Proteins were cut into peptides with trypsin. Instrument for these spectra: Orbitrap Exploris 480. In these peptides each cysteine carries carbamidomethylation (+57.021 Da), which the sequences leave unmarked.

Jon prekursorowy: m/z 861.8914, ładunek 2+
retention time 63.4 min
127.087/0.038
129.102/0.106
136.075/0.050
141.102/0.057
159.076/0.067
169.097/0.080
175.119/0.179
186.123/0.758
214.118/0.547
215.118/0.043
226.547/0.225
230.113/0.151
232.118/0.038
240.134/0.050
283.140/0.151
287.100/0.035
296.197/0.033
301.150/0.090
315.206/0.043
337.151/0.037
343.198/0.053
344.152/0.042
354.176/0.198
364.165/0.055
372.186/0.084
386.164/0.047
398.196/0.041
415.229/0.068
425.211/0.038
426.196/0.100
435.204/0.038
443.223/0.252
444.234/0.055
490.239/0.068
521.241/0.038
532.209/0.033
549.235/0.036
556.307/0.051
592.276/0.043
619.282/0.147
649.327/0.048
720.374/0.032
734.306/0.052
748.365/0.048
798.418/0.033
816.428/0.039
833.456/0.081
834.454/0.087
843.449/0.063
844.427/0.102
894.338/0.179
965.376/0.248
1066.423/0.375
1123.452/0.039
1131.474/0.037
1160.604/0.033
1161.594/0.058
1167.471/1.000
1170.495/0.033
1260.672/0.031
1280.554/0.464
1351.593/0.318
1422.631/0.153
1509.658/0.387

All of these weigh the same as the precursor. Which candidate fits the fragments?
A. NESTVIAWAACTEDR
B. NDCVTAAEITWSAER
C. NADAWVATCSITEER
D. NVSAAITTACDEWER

D.

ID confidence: 0.99
Assigned peaks: 175.119 [y1]; 490.239 [y3]; 619.282 [y4]; 734.306 [y5]; 894.338 [y6]; 965.376 [y7]; 1066.423 [y8]; 1167.471 [y9]; 1280.554 [y10]; 1351.593 [y11]; 1422.631 [y12]; 1509.658 [y13]; 214.118 [b2]; 301.150 [b3]; 372.186 [b4]; 443.223 [b5]; 556.307 [b6]; 283.140 [b3-H2O]; 354.176 [b4-H2O]; 425.211 [b5-H2O]; 426.196 [b5-NH3]; 186.123 [a2]; 415.229 [a5]; 159.076 [internal SA]; 230.113 [internal SAA]; 343.198 [internal SAAI]